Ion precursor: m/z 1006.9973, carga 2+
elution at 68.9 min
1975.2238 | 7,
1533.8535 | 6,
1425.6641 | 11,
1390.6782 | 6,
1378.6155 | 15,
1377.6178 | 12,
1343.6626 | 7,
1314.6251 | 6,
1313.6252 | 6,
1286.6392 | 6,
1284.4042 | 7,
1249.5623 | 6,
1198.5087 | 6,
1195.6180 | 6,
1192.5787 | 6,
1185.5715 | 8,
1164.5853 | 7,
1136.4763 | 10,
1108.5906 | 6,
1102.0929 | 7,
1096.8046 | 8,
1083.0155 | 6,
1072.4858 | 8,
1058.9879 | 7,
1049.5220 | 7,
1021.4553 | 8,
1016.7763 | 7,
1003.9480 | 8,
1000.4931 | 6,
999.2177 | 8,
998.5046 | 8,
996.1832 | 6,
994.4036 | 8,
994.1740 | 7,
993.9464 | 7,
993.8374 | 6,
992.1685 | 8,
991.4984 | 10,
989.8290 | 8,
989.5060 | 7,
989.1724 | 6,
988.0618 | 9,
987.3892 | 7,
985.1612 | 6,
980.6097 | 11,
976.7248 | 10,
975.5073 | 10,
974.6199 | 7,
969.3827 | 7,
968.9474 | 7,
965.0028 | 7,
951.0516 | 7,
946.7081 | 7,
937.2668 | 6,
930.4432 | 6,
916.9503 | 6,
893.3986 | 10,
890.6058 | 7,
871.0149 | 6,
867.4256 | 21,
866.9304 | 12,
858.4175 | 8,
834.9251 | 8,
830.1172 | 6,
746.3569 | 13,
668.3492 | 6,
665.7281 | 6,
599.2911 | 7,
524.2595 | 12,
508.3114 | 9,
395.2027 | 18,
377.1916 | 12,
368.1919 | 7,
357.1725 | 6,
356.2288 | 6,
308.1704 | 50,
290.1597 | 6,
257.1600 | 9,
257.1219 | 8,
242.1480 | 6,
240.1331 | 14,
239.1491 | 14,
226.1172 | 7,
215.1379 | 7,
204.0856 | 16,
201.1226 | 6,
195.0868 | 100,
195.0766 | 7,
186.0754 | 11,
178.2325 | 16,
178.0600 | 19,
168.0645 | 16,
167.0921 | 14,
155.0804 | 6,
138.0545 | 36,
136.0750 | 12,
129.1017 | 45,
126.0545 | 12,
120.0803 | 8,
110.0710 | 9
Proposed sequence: GHLSFGFM(ox)QDLQQKVVY (99%)
Modified residues: oxidation on M8
Monoisotopic mass: 2011.9826 Da
Matched intensity: 40%
Bond coverage: 12 of 16
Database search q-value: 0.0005
Organism: Homo sapiens
Precursor neutral mass: 2011.980 Da
Stretches of unproven order: G1-H2, F5-G6, K14-V15, V16-Y17
Assigned peaks: {"110.0710": "immonium H", "120.0803": "immonium F", "136.0750": "immonium Y", "167.0921": "a2", "195.0868": "b2", "290.1597": "b3-H2O", "308.1704": "b3", "356.2288": "int. QKV", "357.1725": "int. QDL", "377.1916": "b4-H2O", "395.2027": "b4", "508.3114": "y4", "524.2595": "b5-H2O", "599.2911": "b6", "746.3569": "b7", "858.4175": "b15-NH3^2", "866.9304": "b15^2", "867.4256": "b15^2 iso1", "893.3986": "b8", "975.5073": "y8-NH3", "1021.4553": "b9", "1072.4858": "b10-CH4SO", "1136.4763": "b10", "1185.5715": "b11-CH4SO", "1249.5623": "b11", "1313.6252": "b12-CH4SO", "1314.6251": "b12-CH4SO iso1", "1377.6178": "b12", "1378.6155": "b12 iso1"}

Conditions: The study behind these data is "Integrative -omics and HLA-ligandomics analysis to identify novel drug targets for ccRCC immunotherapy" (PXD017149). Derived from Homo sapiens. Recorded for this sample: material: tumor tissue; clinical group: clear cell renal cell carcinoma; extract: HLA class II peptides (Tü39 and L243 immunoprecipitation). Enzyme field: none; sample not digested. Acquired on LTQ Orbitrap with HCD.